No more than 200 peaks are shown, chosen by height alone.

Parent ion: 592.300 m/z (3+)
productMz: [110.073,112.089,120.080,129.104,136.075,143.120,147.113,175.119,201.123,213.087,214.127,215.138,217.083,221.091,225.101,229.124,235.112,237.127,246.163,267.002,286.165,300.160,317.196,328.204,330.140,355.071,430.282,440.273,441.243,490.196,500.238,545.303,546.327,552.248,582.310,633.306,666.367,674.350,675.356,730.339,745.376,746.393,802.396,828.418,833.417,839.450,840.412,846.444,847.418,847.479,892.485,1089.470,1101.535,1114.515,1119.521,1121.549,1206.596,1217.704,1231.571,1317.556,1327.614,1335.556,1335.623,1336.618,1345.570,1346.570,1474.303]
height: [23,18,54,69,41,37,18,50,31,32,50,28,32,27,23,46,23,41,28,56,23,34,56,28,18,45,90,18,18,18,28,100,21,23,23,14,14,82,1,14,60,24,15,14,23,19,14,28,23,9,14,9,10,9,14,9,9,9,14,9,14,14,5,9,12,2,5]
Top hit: GVGIISEGSETAEDIAAR [confident]
Matched intensity: 34%
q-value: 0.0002
Protein's organism: Oryctolagus cuniculus
Fragment assignments:
| m/z | ion |
|---|---|
| 545.303 | y5 |
| 430.282 | y4 |
| 674.350 | y6 |
| 129.104 | a2 |
| 745.376 | y7 |
| 317.196 | y3 |
| 175.119 | y1 |
| 846.444 | y8 |
| 1119.521 | y11 |
| 828.418 | y8-H2O |
| 1231.571 | y12-NH3 |
| 1327.614 | b14-H2O |
| 1101.535 | b12 |
| 1335.623 | y13 |
| 675.356 | y6 iso1 |

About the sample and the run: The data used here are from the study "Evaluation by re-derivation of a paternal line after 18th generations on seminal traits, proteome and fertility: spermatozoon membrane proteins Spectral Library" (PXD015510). Sample: Oryctolagus cuniculus cuniculus. Experimental condition: strain: paternal line R; material: spermatozoa. Peptides were generated by digestion with trypsin. Mass spectrometer: TripleTOF 5600.